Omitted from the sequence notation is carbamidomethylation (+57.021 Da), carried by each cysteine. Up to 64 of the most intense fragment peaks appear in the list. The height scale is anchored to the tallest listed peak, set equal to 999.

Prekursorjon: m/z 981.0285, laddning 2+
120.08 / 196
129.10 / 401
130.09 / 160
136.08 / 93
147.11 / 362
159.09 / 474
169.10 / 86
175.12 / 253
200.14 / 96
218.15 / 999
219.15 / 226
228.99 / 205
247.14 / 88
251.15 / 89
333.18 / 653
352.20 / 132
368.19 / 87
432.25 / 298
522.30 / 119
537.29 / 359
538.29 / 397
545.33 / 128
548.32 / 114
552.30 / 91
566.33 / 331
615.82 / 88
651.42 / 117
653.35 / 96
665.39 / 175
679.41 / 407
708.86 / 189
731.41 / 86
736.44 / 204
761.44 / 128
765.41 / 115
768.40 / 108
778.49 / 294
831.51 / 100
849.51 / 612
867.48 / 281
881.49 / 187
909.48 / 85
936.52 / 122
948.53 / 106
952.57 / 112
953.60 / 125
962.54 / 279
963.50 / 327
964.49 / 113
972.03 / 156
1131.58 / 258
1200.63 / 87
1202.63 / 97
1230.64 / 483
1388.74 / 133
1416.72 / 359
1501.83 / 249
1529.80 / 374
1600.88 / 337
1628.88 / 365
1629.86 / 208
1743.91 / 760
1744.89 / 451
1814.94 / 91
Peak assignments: 147.11 -> y(1), 218.15 -> y(2), 333.18 -> y(3), 432.25 -> y(4), 545.33 -> y(5), 731.41 -> y(6), 1200.63 -> y(11), 247.14 -> b(2), 761.44 -> b(7), 1131.58 -> b(11), 1230.64 -> b(12), 615.82 -> b(12)^2+, 1416.72 -> b(13), 708.86 -> b(13)^2+, 1529.80 -> b(14), 765.41 -> b(14)^2+, 1628.88 -> b(15), 1743.91 -> b(16), 1814.94 -> b(17), 129.10 -> y(1)-H2O, 130.09 -> y(1)-NH3, 200.14 -> y(2)-H2O, 219.15 -> a(2), 1388.74 -> a(13), 1600.88 -> a(15), 972.03 -> precursor-H2O^2+, 120.08 -> F immonium, 159.09 -> W immonium
First choice: VFSGTIRPGSEVWLVN(deam)AK
Reliability: very strong
Other contenders: none found
Formula: C90H141N23O26 | Calculated mass: 1960.0418 Da | Explained intensity: 53% | Cleavages seen: 9 of 17 | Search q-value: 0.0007 | Neutral mass: 1960.042 Da | Order not fixed by the main ion series: V1-F2, S3-R7, P8-E11

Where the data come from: Conditions of this sample: organism: Metallosphaera javensis; material: whole cells; treatment: none (host monoculture). Proteolytic enzyme: trypsin. Mass spectrometer: Orbitrap Exploris 480. Fragmentation method: HCD.